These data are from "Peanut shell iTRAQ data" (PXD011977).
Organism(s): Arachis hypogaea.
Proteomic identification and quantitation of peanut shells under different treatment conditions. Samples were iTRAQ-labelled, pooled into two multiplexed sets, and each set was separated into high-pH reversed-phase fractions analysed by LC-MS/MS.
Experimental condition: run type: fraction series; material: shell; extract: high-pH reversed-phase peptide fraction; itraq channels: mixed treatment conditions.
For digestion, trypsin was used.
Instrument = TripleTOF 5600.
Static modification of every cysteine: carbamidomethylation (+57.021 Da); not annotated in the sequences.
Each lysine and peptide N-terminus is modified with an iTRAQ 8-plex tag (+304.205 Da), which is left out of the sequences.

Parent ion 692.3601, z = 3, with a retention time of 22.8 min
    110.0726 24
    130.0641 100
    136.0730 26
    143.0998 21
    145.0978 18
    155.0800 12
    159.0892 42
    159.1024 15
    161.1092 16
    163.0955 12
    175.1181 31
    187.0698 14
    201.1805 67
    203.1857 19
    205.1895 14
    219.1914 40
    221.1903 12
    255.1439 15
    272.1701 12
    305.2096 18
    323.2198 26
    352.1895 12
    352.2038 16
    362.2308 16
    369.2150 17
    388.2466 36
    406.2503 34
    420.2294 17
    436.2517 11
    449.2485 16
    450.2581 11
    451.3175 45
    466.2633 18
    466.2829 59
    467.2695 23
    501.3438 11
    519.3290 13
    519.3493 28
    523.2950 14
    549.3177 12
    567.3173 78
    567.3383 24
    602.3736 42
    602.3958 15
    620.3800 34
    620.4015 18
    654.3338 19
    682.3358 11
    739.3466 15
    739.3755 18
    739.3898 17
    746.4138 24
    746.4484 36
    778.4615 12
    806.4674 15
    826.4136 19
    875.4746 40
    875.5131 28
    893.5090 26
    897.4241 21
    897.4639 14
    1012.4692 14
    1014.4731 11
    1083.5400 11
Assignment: TLTWSVADASGDTPPPR
Est. probability: 0.99
Modifications: only the fixed ones; Mass error: -2.6 ppm; Intensity explained: 31%; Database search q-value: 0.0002; Precursor neutral mass: 2074.058 Da; Residues whose order the peaks leave open: T1-L2, V6-A7, D8-A9, G11-D12
Ion assignments: 159.0892: immonium W, 175.1181: y1, 255.1439: y2-NH3, 272.1701: y2, 352.2038: y3-NH3, 449.2485: y4-NH3, 466.2829: y4, 501.3438: b2-H2O, 519.3493: b2, 549.3177: y5-H2O, 567.3173: y5, 602.3736: b3-H2O, 620.4015: b3, 739.3755: y7, 806.4674: b4, 826.4136: y8, 893.5090: b5, 1012.4692: y10